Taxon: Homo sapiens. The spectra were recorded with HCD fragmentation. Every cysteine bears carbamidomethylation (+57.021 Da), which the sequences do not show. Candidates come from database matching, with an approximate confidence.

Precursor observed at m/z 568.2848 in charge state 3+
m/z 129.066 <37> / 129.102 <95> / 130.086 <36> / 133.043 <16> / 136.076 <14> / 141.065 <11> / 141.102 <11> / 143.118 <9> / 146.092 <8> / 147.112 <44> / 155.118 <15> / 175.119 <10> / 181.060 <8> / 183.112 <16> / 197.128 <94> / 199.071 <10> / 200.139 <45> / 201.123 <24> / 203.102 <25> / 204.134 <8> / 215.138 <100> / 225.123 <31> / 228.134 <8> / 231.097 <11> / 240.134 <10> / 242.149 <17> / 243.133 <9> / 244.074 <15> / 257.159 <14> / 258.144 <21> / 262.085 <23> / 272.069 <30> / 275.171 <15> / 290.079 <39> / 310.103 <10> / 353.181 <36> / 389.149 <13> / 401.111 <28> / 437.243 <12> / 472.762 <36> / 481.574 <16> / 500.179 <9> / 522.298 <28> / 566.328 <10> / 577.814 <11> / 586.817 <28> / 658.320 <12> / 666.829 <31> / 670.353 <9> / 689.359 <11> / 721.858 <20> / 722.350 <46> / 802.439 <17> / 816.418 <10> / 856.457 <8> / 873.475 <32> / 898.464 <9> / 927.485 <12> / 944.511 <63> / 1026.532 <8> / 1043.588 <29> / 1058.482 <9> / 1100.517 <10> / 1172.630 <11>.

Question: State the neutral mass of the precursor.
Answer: By the relation M = (m/z − 1.00728) × 3, M is 1701.833 Da.

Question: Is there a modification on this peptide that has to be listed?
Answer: No modifications to list.

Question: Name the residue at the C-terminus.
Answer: Lysine (K).

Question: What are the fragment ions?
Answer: 147.112 -> y1, 275.171 -> y2, 689.359 -> y5, 802.439 -> y6, 873.475 -> y7, 437.243 -> y7 2+, 944.511 -> y8, 472.762 -> y8 2+, 1043.588 -> y9, 522.298 -> y9 2+, 1172.630 -> y10, 586.817 -> y10 2+, 666.829 -> y11 2+, 243.133 -> b2, 129.102 -> y1-H2O, 130.086 -> y1-NH3, 257.159 -> y2-H2O, 258.144 -> y2-NH3, 856.457 -> y7-NH3, 927.485 -> y8-NH3, 577.814 -> y10-H2O 2+, 658.320 -> y11-NH3 2+, 721.858 -> y12-H2O 2+, 722.350 -> y12-NH3 2+, 225.123 -> b2-H2O, 353.181 -> b3-H2O, 215.138 -> a2, 242.149 -> int. LQ, 262.085 -> int. CE-CO, 272.069 -> int. CE-H2O, 290.079 -> int. CE, 389.149 -> int. CEV, 133.043 -> imm. C(cam)

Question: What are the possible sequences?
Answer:
1. ELQCEVAALREEQK [99%]

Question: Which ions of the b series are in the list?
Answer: b2.

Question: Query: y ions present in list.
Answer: y1, y2, y5, y6, y7, y8, y9, y10 and y11.

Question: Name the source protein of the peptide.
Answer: RAS protein activator like-3 (RASAL3, Q86YV0), residues 893 to 906.